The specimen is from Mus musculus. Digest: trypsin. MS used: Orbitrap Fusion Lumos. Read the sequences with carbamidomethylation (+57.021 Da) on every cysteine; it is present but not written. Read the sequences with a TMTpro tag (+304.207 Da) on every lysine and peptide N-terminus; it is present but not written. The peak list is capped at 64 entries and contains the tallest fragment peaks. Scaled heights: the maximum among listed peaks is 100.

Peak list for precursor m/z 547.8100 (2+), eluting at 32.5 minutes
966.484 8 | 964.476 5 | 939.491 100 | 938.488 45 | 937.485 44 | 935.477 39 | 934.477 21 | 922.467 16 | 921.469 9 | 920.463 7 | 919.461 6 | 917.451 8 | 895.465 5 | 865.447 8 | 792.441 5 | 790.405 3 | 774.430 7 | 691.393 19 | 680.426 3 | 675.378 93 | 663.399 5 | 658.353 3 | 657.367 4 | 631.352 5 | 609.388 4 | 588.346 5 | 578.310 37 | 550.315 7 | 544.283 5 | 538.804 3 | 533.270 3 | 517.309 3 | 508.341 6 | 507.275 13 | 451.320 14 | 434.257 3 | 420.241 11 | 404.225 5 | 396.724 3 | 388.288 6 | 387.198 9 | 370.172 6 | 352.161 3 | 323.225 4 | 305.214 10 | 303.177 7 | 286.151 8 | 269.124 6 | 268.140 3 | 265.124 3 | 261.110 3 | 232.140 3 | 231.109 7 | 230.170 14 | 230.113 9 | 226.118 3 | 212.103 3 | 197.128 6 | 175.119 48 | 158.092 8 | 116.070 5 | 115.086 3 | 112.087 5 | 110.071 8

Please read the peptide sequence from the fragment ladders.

Neutral mass 1093.605 Da (precursor m/z 547.8100, 2+).

The y series goes from the C-terminus, and its starting value is water plus a proton (19.018):
y1 175.119: +156.101 = R
y2 303.177: +128.058 = Q
y3 404.225: +101.048 = T
y4 517.309: +113.084 = L/I
y5 588.346: +71.037 = A
y6 675.378: +87.032 = S
What is left from the last y ion to MH+: 419.23 = D with the terminal +304.21

In the b series, reading runs from the N-terminus and begins at a proton (1.007):
b1 420.241: +419.234 = D with the terminal +304.21
b2 507.275: +87.034 = S
b3 578.310: +71.035 = A
b4 691.393: +113.083 = L/I
b5 792.441: +101.048 = T
Remainder from the last b ion to MH+ minus water: 284.16 = a gap that could be Q + R

DSAITQR, calculated mass 1093.605 Da, is the peptide that was matched. The mass differences alone cannot distinguish L from I.

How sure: 0.99
Identified fragments:
y1: 175.119
y2: 303.177
y3: 404.225
y4: 517.309
y5: 588.346
y6: 675.378
b1: 420.241
b2: 507.275
b3: 578.310
b4: 691.393
b5: 792.441
y1-NH3: 158.092
y2-NH3: 286.151
y3-NH3: 387.198
y6-H2O: 657.367
y6-NH3: 658.353
b5-H2O: 774.430
a3: 550.315
a4: 663.399
precursor-H2O²⁺: 538.804
imm(R-NH3): 112.087
whole tag: 305.214